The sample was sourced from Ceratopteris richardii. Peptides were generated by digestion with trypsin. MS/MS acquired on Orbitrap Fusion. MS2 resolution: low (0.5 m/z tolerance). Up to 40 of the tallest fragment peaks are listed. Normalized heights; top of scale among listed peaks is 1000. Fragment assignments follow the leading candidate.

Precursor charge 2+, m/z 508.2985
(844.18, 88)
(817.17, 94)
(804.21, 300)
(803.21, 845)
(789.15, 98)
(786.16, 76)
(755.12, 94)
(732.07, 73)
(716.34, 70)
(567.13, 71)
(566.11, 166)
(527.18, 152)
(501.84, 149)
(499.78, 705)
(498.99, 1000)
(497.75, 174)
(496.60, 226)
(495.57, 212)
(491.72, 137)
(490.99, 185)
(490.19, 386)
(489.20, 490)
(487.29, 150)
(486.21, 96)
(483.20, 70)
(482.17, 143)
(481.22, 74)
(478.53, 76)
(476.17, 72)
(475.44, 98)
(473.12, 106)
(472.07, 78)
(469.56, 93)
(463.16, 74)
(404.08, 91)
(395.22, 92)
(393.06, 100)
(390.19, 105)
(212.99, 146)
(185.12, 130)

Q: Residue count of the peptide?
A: It has 9 residues.

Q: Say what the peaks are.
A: {"390.19": "y3 +NTR", "489.20": "y4 +V", "716.34": "y6 +NI", "803.21": "y7 +S", "212.99": "b2 +VI", "527.18": "b5 +SNI", "472.07": "y4-NH3", "786.16": "y7-NH3", "185.12": "a2", "498.99": "precursor-H2O^2", "804.21": "y7+i"}

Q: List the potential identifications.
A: VISNIVNTR
Estimated probability: 0.98

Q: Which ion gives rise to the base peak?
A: The ion precursor-H2O^2 accounts for m/z 498.99: the whole peptide after loss of water.

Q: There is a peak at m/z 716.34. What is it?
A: The peak at m/z 716.34 is the ion y6, which here means the last 6 residues (NIVNTR), charge 1+.

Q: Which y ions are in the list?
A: y3, y4, y6 and y7.

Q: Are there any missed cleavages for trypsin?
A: No.